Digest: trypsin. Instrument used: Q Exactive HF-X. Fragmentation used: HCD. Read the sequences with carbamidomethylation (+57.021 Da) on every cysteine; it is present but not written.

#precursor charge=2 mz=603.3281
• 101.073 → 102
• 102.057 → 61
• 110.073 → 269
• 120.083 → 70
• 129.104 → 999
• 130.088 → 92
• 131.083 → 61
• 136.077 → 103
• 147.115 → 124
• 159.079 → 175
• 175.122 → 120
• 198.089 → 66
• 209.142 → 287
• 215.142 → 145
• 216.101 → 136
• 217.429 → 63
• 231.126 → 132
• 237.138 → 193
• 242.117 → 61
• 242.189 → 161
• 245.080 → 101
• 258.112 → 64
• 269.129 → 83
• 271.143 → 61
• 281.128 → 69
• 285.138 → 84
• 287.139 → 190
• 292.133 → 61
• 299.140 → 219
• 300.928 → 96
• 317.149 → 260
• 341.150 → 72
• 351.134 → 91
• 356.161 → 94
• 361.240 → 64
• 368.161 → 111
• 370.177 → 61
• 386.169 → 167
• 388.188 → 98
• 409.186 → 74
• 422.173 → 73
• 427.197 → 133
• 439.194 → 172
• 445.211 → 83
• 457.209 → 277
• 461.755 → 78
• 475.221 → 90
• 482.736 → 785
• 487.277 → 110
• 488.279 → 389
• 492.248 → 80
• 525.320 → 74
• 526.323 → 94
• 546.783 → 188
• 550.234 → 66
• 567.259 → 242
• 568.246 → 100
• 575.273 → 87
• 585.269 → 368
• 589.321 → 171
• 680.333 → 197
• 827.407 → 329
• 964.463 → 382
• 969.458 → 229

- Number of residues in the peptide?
  Residue count: 9.

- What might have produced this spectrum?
  IKHFFEQEK [99%]

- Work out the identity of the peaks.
  101.073 → Q immonium
102.057 → E immonium
110.073 → H immonium
120.083 → F immonium
129.104 → y1-H2O
130.088 → y1-NH3
147.115 → y1
242.189 → b2
361.240 → b3-H2O
482.736 → y7^2
526.323 → b4
546.783 → y8^2
680.333 → y5
827.407 → y6
964.463 → y7

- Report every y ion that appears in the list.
  y1, y5, y6, y7 and y8.

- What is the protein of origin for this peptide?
  Uncharacterized protein (RAK27_00525, A0AAW9JUH6, Carnobacterium maltaromaticum), residues 36 to 44.

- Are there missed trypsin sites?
  1 in total, after K2.